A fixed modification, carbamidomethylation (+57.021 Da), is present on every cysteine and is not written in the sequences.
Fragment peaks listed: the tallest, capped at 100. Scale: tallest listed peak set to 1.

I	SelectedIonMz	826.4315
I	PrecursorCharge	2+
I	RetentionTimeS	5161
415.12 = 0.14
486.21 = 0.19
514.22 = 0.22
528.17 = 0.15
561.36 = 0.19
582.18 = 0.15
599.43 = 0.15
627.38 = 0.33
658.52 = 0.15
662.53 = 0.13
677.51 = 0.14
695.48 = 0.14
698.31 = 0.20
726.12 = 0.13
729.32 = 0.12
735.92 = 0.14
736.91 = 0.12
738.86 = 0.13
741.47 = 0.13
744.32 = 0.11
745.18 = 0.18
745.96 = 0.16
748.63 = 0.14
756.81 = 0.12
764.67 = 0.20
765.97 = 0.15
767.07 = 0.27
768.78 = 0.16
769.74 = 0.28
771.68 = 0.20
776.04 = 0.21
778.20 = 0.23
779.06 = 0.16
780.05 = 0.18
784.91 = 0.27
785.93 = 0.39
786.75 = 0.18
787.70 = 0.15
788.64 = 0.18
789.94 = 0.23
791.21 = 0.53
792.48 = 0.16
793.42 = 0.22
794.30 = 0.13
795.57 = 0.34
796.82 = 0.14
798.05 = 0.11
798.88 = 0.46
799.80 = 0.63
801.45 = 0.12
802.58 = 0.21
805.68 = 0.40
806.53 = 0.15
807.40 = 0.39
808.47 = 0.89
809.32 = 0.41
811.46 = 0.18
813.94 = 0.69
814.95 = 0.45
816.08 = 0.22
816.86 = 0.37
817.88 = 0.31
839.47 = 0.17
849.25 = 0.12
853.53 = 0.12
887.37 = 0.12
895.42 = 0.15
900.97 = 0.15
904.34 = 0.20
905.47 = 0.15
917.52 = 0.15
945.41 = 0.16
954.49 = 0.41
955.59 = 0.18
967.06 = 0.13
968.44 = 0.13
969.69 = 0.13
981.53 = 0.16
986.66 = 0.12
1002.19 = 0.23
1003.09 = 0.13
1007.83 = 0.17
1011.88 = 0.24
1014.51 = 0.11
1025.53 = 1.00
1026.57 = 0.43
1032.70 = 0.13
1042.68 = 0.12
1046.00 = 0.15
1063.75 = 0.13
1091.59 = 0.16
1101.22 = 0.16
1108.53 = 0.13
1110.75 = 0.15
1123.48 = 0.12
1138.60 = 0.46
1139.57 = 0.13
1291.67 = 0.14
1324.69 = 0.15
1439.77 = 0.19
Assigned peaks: y9 at 1025.53; y10 at 1138.60; y9 13C at 1026.57; y8 at 954.49; b5 at 627.38; b4 at 514.22; b6 at 698.31; y5 at 561.36; a4 at 486.21; y12 at 1439.77; y8 13C at 955.59; y7 at 839.47; b9 at 1091.59; y11 at 1324.69; a5 at 599.43; b11 at 1291.67; y10 13C at 1139.57
Shortlist: {"LVDWLADYDSLLTK": "very strong, 99%"}
Modified residues: none
Formula: C77H118N16O24
Precursor mass error: -1.2 ppm
Explained intensity: 21%
Backbone bonds with an ion: 8 of 13
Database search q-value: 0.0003
Precursor neutral mass: 1650.848 Da
Order taken from the database: L1-V2, Y8-D9, S10-L11, L12-K14

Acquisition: Digest: trypsin. The data were collected using CID fragmentation. Fragment masses are of low resolution, good to about 0.5 m/z.